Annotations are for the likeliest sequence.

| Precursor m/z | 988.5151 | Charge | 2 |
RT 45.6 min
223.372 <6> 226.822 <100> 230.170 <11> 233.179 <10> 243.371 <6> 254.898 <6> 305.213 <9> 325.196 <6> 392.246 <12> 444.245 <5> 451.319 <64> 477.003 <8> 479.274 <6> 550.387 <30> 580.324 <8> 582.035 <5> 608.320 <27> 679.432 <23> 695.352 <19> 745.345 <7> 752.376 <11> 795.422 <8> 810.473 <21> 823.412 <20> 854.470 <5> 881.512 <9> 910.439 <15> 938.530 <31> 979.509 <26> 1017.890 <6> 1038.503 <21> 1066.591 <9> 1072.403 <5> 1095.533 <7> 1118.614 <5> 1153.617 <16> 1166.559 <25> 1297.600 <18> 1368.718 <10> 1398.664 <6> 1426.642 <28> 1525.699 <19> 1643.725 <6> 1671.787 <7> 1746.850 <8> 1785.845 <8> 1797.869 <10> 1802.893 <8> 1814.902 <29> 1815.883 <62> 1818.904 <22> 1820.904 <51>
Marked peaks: 451.319 = y1 | 550.387 = y2 | 679.432 = y3 | 810.473 = y4 | 881.512 = y5 | 938.530 = y6 | 1066.591 = y7 | 1153.617 = y8 | 1368.718 = y11 | 392.246 = b1 | 479.274 = b2 | 608.320 = b3 | 695.352 = b4 | 752.376 = b5 | 823.412 = b6 | 910.439 = b7 | 1038.503 = b8 | 1095.533 = b9 | 1166.559 = b10 | 1297.600 = b11 | 1426.642 = b12 | 1525.699 = b13 | 580.324 = a3 | 979.509 = prec-H2O(2+) | 305.213 = whole tag
Peptide: (tmtpro)-SSESGASQGAMEVK(tmtpro) (0.99)
Modified residues: a TMTpro tag on the N-terminus and a TMTpro tag on K14
Precursor error: -1.1 ppm
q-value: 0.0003

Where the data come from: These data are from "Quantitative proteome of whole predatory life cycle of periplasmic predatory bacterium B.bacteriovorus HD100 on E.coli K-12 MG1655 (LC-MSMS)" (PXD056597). This sample is of Bdellovibrio bacteriovorus HD100 origin. Conditions of this sample: strain: HD100 and K-12 MG1655; material: cell pellet; genotype: wild type; medium: Ca/HEPES buffer. Proteins were proteolysed with trypsin. Spectrometer: Orbitrap Fusion Lumos.